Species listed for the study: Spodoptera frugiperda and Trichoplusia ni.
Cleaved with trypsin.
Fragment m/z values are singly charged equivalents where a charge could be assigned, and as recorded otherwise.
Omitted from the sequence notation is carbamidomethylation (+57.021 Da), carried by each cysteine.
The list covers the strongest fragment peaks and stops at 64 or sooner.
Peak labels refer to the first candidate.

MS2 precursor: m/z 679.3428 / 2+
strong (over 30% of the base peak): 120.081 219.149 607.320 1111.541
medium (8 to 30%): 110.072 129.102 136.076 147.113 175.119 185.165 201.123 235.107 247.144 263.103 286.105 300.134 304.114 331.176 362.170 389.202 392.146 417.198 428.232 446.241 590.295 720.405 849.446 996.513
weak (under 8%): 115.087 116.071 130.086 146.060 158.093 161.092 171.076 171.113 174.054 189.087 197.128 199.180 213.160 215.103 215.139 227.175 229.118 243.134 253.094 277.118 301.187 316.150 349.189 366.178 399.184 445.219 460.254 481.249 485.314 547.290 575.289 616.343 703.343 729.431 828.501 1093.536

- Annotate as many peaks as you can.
  175.119 is y1 +R, 607.320 is y5, 720.405 is y6 +I, 849.446 is y7 +E, 996.513 is y8 +F, 1111.541 is y9 +D, 247.144 is b2 +FV, 362.170 is b3 +D, 158.093 is y1-NH3, 590.295 is y5-NH3, 1093.536 is y9-H2O, 219.149 is a2, 161.092 is internal TS-CO, 171.076 is internal TS-H2O, 189.087 is internal TS, 215.103 is internal VD, 215.139 is internal EI-CO, 235.107 is internal SF, 243.134 is internal EI, 263.103 is internal DF, 277.118 is internal FE, 392.146 is internal DFE, 120.081 is F immonium

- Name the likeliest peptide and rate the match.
  FVDFEIPTSFR
Reliability: very high

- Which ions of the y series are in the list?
  y1, y5, y6, y7, y8 and y9.

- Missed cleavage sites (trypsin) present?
  The peptide contains none.

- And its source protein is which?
  SFRICE_022416 (SFRICE_022416, A0A2H1WFI9, Spodoptera frugiperda), residues 204 to 214; the same sequence is also encoded elsewhere (other genes: 2).